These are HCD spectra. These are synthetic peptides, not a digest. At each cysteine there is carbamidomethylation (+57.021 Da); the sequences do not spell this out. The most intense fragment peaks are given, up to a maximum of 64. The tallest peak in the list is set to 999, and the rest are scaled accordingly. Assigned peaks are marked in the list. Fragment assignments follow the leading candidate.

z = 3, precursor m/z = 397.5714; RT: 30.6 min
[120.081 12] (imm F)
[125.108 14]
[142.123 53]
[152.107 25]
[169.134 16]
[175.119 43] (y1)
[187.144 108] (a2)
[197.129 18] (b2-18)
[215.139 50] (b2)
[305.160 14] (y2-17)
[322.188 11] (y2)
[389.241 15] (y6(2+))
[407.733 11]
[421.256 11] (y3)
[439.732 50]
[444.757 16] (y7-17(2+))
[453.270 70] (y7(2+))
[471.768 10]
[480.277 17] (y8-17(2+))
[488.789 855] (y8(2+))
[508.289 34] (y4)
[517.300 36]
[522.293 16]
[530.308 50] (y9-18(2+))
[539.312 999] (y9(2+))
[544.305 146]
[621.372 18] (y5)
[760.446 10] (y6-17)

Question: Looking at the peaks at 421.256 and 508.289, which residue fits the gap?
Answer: They sit 87.033 apart, and that matches serine (S) (residue mass 87.032).

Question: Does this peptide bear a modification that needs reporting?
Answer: No, nothing to report.

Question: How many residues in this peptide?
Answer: 10 residues in total.

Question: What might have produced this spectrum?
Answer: LTAQRISVFR
Confidence in the match: firm